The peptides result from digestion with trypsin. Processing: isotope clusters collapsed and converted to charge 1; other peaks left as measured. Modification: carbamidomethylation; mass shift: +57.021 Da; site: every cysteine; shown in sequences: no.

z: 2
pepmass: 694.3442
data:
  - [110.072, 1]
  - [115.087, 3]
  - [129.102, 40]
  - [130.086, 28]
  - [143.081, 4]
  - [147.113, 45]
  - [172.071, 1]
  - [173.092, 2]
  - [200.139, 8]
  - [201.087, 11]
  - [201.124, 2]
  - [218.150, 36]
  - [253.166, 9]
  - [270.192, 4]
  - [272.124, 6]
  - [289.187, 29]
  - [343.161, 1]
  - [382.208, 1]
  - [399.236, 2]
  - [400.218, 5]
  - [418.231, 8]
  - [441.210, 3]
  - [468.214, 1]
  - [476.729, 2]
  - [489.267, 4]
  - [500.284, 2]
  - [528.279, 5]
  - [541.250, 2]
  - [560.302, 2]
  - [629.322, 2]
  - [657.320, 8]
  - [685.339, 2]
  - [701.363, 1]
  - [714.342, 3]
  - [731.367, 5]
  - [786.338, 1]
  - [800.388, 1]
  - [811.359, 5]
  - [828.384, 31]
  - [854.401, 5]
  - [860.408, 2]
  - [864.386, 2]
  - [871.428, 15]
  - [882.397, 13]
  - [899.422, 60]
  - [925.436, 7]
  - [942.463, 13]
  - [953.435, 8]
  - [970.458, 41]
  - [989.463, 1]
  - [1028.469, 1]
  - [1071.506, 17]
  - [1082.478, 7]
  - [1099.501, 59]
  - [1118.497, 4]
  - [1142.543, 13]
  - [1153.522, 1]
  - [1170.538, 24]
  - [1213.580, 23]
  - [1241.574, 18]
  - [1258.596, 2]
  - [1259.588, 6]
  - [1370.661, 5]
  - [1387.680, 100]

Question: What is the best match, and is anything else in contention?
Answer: IREEEGNAAEAAK, 0.99

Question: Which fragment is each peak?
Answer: {"147.113": "y1", "218.150": "y2", "289.187": "y3", "418.231": "y4", "489.267": "y5", "560.302": "y6", "731.367": "y8", "860.408": "y9", "1118.497": "y11", "270.192": "b2", "399.236": "b3", "528.279": "b4", "657.320": "b5", "714.342": "b6", "828.384": "b7", "899.422": "b8", "970.458": "b9", "1099.501": "b10", "1170.538": "b11", "1241.574": "b12", "129.102": "y1-18", "130.086": "y1-17", "200.139": "y2-18", "201.124": "y2-17", "400.218": "y4-18", "253.166": "b2-17", "382.208": "b3-17", "811.359": "b7-17", "882.397": "b8-17", "441.210": "b8-18^2+", "953.435": "b9-17", "476.729": "b9-18^2+", "1082.478": "b10-17", "541.250": "b10-18^2+", "1153.522": "b11-17", "500.284": "a4", "629.322": "a5", "800.388": "a7", "871.428": "a8", "942.463": "a9", "1071.506": "a10", "1142.543": "a11", "1213.580": "a12", "685.339": "precursor-18^2+", "1387.680": "precursor", "115.087": "internal AA-28", "143.081": "internal AA", "172.071": "internal GN", "173.092": "internal AE-28", "201.087": "internal AE", "272.124": "internal AAE", "343.161": "internal AAEA"}